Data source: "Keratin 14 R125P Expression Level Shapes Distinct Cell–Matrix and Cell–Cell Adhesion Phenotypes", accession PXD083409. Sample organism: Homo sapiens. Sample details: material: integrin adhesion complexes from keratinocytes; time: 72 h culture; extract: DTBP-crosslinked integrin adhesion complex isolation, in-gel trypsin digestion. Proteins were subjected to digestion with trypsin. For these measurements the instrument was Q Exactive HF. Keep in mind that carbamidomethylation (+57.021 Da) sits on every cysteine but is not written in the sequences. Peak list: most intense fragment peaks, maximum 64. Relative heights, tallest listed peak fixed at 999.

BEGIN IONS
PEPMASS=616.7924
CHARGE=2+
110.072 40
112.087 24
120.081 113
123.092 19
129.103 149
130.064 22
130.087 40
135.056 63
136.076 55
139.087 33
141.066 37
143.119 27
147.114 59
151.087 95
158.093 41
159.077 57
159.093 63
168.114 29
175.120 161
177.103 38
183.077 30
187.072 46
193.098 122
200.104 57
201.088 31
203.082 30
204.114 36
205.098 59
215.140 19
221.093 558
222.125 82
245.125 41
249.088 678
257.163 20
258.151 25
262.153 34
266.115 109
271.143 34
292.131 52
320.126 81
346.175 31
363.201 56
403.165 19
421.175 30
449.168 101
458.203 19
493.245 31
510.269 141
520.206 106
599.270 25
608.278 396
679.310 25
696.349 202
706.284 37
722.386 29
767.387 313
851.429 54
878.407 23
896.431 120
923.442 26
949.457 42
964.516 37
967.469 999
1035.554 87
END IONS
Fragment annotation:
ion	m/z
y1+	175.120
y2+	262.153
y3+	363.201
y4+	510.269
y5+	696.349
y6+	767.387
y7+	896.431
y8+	967.469
b2+	266.115
y1-NH3+	158.093
y2-NH3+	245.125
y3-NH3+	346.175
y4-NH3+	493.245
y8-H2O+	949.457
b2-NH3+	249.088
b3-NH3+	320.126
b4-NH3+	449.168
b5-NH3+	520.206
b6-NH3+	706.284
parent-NH3++	608.278
internal AE-H2O	183.077
internal AE	201.088
internal AEAW	458.203
imm R-NH3	112.087
imm F	120.081
imm W	159.093
Possible peptides:
1) KDAEAWFTSR and a sodium ion in place of a proton (+21.982 Da), position not fixed by the fragments	90%
Source protein: Keratin, type I cytoskeletal 19 (KRT19, P08727); Residues: 265-274; Organism: Homo sapiens